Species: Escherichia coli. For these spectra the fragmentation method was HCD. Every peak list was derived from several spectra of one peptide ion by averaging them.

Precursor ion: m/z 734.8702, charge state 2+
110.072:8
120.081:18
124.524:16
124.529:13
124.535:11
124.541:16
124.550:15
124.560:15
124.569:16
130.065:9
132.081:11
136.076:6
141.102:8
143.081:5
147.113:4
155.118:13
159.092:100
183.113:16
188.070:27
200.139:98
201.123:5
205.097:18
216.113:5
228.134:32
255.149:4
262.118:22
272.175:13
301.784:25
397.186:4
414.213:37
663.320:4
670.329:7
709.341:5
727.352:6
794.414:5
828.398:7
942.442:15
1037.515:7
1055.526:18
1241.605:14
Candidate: NLWLNTGHGTLGW
Assignment confidence: 99%
Modified residues: none; Calculated monoisotopic mass: 1467.7259 Da; Order not shown by the fragments: N1-L2, H8-L11
Identified fragments: 159.092 (imm. W), 200.139 (a(2)), 414.213 (b(3)), 228.134 (b(2)), 262.118 (y(2)), 205.097 (y(1)), 1055.526 (y(10)), 942.442 (y(9)), 1241.605 (y(11)), 110.072 (imm. H), 1037.515 (y(10)-H2O), 670.329 (y(6)), 828.398 (y(8)), 727.352 (y(7)), 709.341 (y(7)-H2O), 397.186 (b(3)-NH3)